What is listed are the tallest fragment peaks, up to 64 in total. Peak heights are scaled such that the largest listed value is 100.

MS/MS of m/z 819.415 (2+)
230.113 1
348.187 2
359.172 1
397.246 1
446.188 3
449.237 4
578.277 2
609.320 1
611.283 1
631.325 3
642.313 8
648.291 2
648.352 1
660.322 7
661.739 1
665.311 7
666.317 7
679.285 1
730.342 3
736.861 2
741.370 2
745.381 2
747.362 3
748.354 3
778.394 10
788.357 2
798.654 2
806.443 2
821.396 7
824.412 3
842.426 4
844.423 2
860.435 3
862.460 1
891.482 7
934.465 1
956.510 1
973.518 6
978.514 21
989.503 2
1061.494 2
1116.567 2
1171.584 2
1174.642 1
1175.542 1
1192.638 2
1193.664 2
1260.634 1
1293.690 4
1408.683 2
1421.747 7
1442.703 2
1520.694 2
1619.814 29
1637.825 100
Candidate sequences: {"DTQTK[hydroxyisobutyryl]SIISETSNK": "probable, 90%"}
Elemental formula: C67H116N18O29
Theoretical neutral mass: 1636.8156 Da
Share of listed intensity explained: 68%
Bond coverage: 10 of 13
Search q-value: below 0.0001
Neutral mass: 1636.815 Da
Order not fixed by the main ion series: D1-T2, S12-K14
Fragment assignments: 348.187 [y3], 446.188 [b4], 449.237 [y4], 578.277 [y5], 642.313 [b5-18], 648.291 [y6-17], 660.322 [b5], 665.311 [y6], 747.362 [b6], 778.394 [y7], 842.426 [b7-18], 860.435 [b7], 891.482 [y8], 973.518 [b8], 978.514 [y9], 1171.584 [b10-18], 1174.642 [y10-18], 1192.638 [y10], 1293.690 [y11], 1421.747 [y12], 1637.825 [precursor]

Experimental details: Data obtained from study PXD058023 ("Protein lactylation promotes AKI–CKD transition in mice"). The sample was prepared from Mus musculus. The sample: material: kidney. Protease used: trypsin. The data come from timsTOF Pro. These are deconvoluted peaks, so an ion of higher charge, the precursor included, can appear at its 1+ m/z.